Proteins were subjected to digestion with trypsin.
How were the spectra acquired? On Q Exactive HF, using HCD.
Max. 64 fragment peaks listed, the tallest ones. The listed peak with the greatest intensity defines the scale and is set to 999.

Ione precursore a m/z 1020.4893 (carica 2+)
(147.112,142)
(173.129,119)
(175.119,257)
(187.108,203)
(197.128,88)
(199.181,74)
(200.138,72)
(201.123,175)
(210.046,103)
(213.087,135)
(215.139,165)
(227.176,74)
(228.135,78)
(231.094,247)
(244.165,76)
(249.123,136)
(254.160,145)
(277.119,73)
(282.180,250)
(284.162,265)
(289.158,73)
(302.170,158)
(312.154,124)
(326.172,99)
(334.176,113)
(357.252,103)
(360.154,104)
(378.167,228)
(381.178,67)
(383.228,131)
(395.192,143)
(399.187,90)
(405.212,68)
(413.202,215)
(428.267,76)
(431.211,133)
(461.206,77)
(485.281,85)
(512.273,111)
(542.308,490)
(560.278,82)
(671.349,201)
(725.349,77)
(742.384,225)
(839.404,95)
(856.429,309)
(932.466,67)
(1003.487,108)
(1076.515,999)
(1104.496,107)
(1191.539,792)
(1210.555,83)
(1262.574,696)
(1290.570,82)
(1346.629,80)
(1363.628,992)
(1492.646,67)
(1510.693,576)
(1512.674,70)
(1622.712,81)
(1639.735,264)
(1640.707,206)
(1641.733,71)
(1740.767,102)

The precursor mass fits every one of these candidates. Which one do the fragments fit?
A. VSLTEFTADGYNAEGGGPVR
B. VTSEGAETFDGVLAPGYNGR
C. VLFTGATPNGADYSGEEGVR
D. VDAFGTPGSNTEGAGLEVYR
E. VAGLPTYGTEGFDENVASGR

Which one? A, VSLTEFTADGYNAEGGGPVR. The b and y ion matches total 15 for A, 2 for B, 1 for C, 2 for D and 2 for E.

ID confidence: firm
Peak identities:
int. SL-CO: 173.129
y1: 175.119
b2: 187.108
int. PV: 197.128
int. SL: 201.123
int. LT: 215.139
int. FT: 249.123
int. EF: 277.119
b3-H2O: 282.180
int. SLT-H2O: 284.162
int. SLT: 302.170
int. TEF-H2O: 360.154
int. TEF: 378.167
b4-H2O: 383.228
y4: 428.267
int. SLTE: 431.211
y5: 485.281
b5-H2O: 512.273
y6: 542.308
y7: 671.349
y8-NH3: 725.349
y8: 742.384
y9-NH3: 839.404
y9: 856.429
b10-H2O: 1003.487
y11: 1076.515
y12: 1191.539
y13: 1262.574
y14: 1363.628
y15: 1510.693
y16-NH3: 1622.712
y16: 1639.735
y17: 1740.767